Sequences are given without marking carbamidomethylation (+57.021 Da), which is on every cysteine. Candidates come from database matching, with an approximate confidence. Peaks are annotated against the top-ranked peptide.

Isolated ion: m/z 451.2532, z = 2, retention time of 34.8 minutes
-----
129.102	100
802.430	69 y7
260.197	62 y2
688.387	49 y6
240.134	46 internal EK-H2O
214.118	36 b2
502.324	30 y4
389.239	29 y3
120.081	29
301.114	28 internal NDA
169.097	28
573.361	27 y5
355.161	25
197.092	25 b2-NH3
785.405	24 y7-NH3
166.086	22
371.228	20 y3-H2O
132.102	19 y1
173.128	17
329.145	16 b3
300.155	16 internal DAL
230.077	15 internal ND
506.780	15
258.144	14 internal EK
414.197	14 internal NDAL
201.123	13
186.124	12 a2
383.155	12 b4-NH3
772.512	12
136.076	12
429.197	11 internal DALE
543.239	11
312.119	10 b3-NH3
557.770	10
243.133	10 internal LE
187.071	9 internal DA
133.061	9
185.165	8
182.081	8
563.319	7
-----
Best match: VNDALEKL, 99%
Modified residues: none; Formula: C39H68N10O14; Error: +0.2 ppm; Species: Homo sapiens; Precursor neutral mass: 900.492 Da

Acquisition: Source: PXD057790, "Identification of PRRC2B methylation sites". The sample under study is from Homo sapiens. Experimental condition: strain: HEK 293T; extract: chymotrypsin digest. The enzyme used for digestion was chymotrypsin. Mass spectrometer Q Exactive, fragmentation HCD.